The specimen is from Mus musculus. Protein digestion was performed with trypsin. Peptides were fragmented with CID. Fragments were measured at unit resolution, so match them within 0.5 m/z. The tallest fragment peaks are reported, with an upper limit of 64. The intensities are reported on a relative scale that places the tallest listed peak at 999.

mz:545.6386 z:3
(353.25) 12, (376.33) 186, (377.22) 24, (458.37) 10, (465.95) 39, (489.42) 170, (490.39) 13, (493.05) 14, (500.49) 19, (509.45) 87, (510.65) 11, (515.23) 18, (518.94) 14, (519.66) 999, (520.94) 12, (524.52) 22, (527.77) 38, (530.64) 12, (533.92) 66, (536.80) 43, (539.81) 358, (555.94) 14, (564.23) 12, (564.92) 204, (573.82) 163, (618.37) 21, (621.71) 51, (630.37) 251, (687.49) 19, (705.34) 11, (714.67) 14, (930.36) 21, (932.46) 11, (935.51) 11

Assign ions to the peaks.
y1 +K[TMT6plex] (376.33), y2 +L (489.42), y3 +E (618.37), b7(2+) (509.45), b8(2+) +E (573.82), b9(2+) +L (630.37), b8-18(2+) (564.92), precursor-18(3+) (539.81), y1 M+1 (377.22), y2 M+1 (490.39)

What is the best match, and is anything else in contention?
[TMT6plex]-DITQENSELK[TMT6plex] 99%